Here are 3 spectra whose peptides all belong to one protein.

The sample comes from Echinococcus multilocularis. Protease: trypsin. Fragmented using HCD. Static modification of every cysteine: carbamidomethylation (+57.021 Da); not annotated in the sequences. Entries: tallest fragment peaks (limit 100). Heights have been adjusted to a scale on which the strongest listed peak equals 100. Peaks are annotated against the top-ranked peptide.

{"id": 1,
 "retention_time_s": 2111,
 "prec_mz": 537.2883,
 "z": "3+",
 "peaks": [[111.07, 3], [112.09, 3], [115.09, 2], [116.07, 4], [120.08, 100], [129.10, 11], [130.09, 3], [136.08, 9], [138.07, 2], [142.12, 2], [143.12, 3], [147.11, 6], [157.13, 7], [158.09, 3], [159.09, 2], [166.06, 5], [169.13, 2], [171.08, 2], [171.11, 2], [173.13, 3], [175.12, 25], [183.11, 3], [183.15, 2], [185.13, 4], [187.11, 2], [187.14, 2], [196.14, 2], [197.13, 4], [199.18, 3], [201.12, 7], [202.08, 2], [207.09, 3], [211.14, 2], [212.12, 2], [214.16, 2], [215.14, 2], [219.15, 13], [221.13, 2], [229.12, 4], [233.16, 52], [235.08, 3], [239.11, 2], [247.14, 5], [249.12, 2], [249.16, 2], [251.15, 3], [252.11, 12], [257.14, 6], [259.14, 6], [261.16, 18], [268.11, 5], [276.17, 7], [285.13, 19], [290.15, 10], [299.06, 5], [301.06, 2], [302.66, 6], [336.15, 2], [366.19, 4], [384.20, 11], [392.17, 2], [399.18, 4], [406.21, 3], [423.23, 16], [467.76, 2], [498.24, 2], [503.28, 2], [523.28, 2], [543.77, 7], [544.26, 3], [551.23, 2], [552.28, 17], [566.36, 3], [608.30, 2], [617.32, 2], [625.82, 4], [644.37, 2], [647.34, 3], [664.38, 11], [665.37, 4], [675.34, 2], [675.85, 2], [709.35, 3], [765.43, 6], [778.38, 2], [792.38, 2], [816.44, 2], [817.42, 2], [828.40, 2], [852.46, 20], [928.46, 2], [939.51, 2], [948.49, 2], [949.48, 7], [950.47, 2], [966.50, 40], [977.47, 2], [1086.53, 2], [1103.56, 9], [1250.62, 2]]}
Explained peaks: imm F at 120.08, a2 at 233.16, y8 at 966.50, y1 at 175.12, y7 at 852.46, FH internal at 285.13, b2 at 261.16, y9^2 at 552.28, y3 at 423.23, FV-CO internal at 219.15, HN internal at 252.11, VFH internal at 384.20, y5 at 664.38, y9 at 1103.56, y2 at 276.17, y9-NH3^2 at 543.77, y8-NH3 at 949.48, FH-CO internal at 257.14, y6 at 765.43, y2-NH3 at 259.14, FV internal at 247.14, FHN internal at 399.18, y10^2 at 625.82, y1-NH3 at 158.09, y3-NH3 at 406.21, imm R-NH3 at 112.09, y8-H2O at 948.49, VFHN internal at 498.24, y10 at 1250.62, b8-H2O at 928.46, b7-NH3 at 828.40, FT-CO internal at 221.13, y9-NH3 at 1086.53, FT internal at 249.12, y3^2 at 212.12, NS internal at 202.08
ID: LFVFHNSTQLFTR
Certainty: very strong
Not ruled out: none close

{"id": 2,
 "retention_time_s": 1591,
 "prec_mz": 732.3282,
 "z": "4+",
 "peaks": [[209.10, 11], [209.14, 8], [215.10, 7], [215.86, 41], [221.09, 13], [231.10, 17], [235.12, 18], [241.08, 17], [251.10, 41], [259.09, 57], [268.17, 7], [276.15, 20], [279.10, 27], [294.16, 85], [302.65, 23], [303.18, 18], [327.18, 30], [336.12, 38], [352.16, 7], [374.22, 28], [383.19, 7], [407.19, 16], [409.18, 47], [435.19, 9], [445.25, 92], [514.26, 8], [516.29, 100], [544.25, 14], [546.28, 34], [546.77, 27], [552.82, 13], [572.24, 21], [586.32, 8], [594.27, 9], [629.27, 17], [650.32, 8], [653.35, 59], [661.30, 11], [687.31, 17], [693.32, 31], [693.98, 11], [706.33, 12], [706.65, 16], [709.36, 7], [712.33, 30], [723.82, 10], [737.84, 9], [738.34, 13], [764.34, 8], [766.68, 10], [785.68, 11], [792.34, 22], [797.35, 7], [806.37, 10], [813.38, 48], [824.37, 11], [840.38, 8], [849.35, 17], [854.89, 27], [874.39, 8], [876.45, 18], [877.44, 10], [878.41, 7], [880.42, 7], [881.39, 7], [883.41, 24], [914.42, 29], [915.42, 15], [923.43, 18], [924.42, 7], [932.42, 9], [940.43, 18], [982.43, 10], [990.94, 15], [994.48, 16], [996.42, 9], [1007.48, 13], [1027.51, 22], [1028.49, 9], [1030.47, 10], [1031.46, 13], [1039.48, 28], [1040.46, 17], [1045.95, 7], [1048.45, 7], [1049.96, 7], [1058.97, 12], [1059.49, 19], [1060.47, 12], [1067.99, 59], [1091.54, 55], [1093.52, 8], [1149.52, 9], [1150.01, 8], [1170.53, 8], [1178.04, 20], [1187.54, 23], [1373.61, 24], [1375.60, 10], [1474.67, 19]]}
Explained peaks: y6 at 516.29, y5 at 445.25, b3 at 294.16, y7 at 653.35, y20^2 at 1067.99, y8 at 813.38, b4 at 409.18, DY-CO internal at 251.10, DYG internal at 336.12, y19^3 at 693.32, y20^3 at 712.33, y7^2 at 327.18, y9 at 914.42, y19^2 at 1039.48, y4 at 374.22, y15^2 at 854.89, DY internal at 279.10, y12 at 1373.61, y16^2 at 883.41, y11 at 1187.54, b7 at 792.34, y10 at 1027.51, b5 at 572.24, y22^2 at 1178.04, b3-H2O at 276.15, y13 at 1474.67, y20-NH3^2 at 1059.49, PH internal at 235.12, y17^2 at 940.43, y3 at 303.18, y12^2 at 687.31, b8 at 849.35, b6 at 629.27, y8^2 at 407.19, y18^2 at 990.94, a5 at 544.25, YG internal at 221.09, y13^2 isotope at 738.34, y20-H2O^2 at 1058.97, y22^3 at 785.68, HA internal at 209.10, y21^3 at 766.68, y18-NH3^2 at 982.43, y19-H2O^2 at 1030.47, y14^2 at 806.37, y11^2 at 594.27, VDYG internal at 435.19, y21^2 at 1149.52, y13^2 at 737.84, y10^2 at 514.26, y16-H2O^2 at 874.39, VD internal at 215.10, b19-H2O^2 at 1048.45, HVD internal at 352.16, y14-H2O^2 at 797.35
ID: GHVDYGYGPTNGPHTWCLTCHAAAGAR
Certainty: very strong
Not ruled out: none close

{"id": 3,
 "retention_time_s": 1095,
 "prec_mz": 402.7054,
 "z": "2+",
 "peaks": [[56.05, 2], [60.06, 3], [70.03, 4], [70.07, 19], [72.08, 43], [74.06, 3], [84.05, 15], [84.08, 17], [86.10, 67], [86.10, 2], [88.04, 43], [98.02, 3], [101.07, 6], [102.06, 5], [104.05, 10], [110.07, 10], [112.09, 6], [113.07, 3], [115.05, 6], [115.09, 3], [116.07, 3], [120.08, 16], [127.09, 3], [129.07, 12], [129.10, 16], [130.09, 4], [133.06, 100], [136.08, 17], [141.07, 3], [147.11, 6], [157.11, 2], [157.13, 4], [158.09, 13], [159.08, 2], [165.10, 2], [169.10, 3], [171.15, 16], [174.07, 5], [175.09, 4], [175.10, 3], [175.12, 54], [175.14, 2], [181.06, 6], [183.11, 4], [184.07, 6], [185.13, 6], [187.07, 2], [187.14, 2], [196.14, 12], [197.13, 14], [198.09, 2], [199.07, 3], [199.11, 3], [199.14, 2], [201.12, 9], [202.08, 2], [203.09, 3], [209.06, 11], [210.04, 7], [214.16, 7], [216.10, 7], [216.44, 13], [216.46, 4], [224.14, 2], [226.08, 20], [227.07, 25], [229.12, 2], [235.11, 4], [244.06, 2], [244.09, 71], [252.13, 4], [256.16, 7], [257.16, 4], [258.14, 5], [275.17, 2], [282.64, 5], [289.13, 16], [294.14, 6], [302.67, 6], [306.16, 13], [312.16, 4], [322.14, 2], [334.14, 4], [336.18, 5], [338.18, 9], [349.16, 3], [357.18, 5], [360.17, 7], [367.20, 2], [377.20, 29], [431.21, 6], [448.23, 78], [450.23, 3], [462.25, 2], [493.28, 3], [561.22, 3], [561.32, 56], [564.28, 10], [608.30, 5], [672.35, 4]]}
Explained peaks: y4 at 448.23, b2 at 244.09, imm L/I at 86.10, y5 at 561.32, y1 at 175.12, a1 at 88.04, y3 at 377.20, b2-NH3 at 227.07, b2-H2O at 226.08, y2-NH3 at 289.13, imm Q-NH3 at 84.05, y1-NH3 at 158.09, y2 at 306.16, imm M at 104.05, y3-NH3 at 360.17, a2 at 216.10, LAA internal at 256.16, LA internal at 185.13, imm Q at 101.07, imm R-NH3 at 112.09, y4-NH3 at 431.21, b3 at 357.18, LA-CO internal at 157.13, AM-CO internal at 175.09, y6-NH3 at 672.35, AM internal at 203.09, y1-H2O at 157.11
ID: DQLAAMR
Certainty: very strong
Not ruled out: none close

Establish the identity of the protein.
Carbonic anhydrase (EmuJ_000535400, A0A068Y7B2).

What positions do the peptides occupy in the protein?
GHVDYGYGPTNGPHTWCLTCHAAAGAR (6-32), LFVFHNSTQLFTR (54-66), DQLAAMR (225-231).

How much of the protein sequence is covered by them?
They cover 47 of 310 residues (15%).